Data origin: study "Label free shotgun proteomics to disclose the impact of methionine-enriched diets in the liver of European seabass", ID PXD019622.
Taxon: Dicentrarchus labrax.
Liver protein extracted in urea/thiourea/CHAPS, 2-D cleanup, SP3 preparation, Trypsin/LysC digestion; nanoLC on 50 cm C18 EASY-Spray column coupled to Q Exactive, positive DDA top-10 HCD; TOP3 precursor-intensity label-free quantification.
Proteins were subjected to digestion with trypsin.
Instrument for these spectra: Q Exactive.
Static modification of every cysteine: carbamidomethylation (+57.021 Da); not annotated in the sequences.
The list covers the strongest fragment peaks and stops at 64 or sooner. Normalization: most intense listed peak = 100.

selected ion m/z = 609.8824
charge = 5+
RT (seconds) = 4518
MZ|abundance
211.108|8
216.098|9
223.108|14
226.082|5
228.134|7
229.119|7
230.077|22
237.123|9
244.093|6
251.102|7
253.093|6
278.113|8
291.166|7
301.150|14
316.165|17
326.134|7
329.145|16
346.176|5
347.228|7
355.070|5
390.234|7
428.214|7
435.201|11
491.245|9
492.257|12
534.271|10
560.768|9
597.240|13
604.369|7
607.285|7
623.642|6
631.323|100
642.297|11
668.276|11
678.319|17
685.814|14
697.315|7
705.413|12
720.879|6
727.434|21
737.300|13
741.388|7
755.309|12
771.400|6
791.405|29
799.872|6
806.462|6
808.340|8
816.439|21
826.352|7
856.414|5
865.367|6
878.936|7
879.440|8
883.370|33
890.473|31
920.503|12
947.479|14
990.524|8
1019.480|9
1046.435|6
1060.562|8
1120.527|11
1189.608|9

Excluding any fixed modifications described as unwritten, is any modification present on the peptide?
No, there is none to report.

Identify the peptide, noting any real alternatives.
1. ASWHDASAGYNETDTHLEIMGKPVMER: firm, 99%

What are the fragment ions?
435.201: y3, 534.271: y4, 631.323: y5, 316.165: y5²⁺, 816.439: y7, 947.479: y8, 1060.562: y9, 1189.608: y10, 878.936: y15²⁺, 597.240: b5, 668.276: b6, 755.309: b7, 826.352: b8, 883.370: b9, 1046.435: b10, 737.300: b7-H2O, 808.340: b8-H2O, 216.098: int SAG, 226.082: int NE-H2O, 244.093: int NE, 253.093: int HD, 278.113: int YN, 879.440: y15²⁺ M+1

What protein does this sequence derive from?
Guanidinoacetate N-methyltransferase (gamt, A0A8C4I4X9), residues 17 to 43.

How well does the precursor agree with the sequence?
Referenced to the computed m/z of 609.8824, the error is 0.0 ppm.

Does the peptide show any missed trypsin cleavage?
Zero missed sites.

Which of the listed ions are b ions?
b5, b6, b7, b8, b9 and b10.